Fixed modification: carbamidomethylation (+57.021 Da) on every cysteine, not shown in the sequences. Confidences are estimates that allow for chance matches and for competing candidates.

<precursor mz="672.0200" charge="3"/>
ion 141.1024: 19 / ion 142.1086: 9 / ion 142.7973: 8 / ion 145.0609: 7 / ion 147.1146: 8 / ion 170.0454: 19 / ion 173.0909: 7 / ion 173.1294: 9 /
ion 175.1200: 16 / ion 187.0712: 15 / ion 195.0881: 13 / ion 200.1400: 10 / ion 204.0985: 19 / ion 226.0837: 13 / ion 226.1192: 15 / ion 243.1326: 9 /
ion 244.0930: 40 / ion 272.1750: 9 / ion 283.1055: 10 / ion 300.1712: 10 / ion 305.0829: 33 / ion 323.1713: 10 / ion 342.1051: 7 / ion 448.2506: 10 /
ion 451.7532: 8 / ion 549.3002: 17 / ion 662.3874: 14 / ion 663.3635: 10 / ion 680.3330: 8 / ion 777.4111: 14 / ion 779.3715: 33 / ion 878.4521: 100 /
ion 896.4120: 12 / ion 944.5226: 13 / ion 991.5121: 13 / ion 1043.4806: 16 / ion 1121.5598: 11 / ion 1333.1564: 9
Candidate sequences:
* ENLPPQVTGTVTDLTSSVR | highly likely, 90%
Modifications: none; Mass error: +0.2 ppm; Share of listed intensity explained: 39%; Bond coverage: 7 of 18; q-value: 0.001; Organism: Sordaria macrospora; Order not fixed by the main ion series: E1-N2, L3-V11, S16-V18
Fragment ions: 175.1200 y1+ +R; 448.2506 y4+ +SSV; 549.3002 y5+ +T; 662.3874 y6+ +L; 777.4111 y7+ +D; 878.4521 y8+ +T; 244.0930 b2+ +EN; 226.0837 b2-H2O+; 323.1713 PPQ internal

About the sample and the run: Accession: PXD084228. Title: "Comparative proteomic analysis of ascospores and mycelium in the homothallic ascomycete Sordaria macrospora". The specimen is from Sordaria macrospora. Experimental condition: genotype: wild type; medium: SWG medium. For digestion, trypsin was used. Spectra from Q Exactive HF, fragmentation method HCD.